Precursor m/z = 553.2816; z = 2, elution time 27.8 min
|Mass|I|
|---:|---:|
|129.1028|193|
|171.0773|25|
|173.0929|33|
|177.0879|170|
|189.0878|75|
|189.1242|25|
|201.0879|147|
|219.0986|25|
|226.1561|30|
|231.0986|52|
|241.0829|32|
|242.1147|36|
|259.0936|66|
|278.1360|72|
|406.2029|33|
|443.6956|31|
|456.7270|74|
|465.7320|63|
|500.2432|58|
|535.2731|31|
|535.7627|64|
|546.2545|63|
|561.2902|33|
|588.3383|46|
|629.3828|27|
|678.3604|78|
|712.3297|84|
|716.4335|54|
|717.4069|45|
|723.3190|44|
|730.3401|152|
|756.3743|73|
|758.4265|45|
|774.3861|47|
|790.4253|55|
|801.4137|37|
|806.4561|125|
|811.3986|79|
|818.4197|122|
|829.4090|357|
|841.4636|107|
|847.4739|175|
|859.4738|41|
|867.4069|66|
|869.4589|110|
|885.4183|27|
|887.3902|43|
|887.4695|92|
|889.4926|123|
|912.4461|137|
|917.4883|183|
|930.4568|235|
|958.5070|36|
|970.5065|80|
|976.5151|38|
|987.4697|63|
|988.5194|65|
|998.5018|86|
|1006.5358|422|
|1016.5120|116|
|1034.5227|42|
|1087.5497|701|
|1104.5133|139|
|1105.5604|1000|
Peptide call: EEMKKQIEA (prob. 99%)
Chemical formula: C46H80N12O17S
Error: +0.1 ppm
Source protein: Copper-transporting ATPase 1 (ATP7A, Q04656)
Matched peaks:
y2-H2O+ 201.0879
y2+ 219.0986
a2+ 231.0986
b2-H2O+ 241.0829
b2+ 259.0936
b8-NH3++ 500.2432
y5+ 588.3383
y6+ 716.4335
b6-H2O+ 756.3743
b6+ 774.3861
y7+ 847.4739
a7+ 859.4738
b7-H2O+ 869.4589
b7+ 887.4695
y8-H2O+ 958.5070
y8+ 976.5151
a8+ 988.5194
b8-H2O+ 998.5018
b8+ 1016.5120
prec+ 1105.5604

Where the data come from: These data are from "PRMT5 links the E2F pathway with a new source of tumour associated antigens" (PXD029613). Taxonomy: Homo sapiens. Sample details: strain: HCT116; material: colon cancer cells. Protease digestion: not performed. Instrument of acquisition: Orbitrap Fusion Lumos.